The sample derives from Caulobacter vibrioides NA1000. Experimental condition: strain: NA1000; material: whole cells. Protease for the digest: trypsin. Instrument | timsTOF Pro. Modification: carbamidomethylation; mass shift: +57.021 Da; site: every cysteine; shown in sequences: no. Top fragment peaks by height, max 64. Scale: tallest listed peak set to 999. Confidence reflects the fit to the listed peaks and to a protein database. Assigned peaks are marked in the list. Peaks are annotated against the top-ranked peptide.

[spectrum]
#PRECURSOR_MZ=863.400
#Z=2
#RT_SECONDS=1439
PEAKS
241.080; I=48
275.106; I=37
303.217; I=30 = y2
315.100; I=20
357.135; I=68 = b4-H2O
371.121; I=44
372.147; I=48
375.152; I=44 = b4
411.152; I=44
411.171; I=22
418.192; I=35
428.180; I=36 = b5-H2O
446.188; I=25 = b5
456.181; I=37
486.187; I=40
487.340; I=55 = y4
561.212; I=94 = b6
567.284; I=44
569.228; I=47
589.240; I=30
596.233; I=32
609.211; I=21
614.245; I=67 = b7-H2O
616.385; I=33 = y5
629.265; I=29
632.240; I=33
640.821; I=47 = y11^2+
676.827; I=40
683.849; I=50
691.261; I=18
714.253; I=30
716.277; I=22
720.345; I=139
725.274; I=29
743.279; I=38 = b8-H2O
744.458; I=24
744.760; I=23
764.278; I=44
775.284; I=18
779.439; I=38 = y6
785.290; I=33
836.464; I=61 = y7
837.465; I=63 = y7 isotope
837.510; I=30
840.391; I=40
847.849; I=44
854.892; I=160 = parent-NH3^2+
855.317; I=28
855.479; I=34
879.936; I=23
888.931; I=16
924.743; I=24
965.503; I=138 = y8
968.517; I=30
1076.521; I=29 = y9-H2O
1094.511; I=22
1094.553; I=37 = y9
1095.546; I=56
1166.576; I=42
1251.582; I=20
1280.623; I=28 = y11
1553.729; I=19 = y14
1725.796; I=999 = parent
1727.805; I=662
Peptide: TADSAN(+0.98)AEEGYEALKR
How sure: 0.65
Also possible: something else (0.35)
Measured neutral mass: 1724.785 Da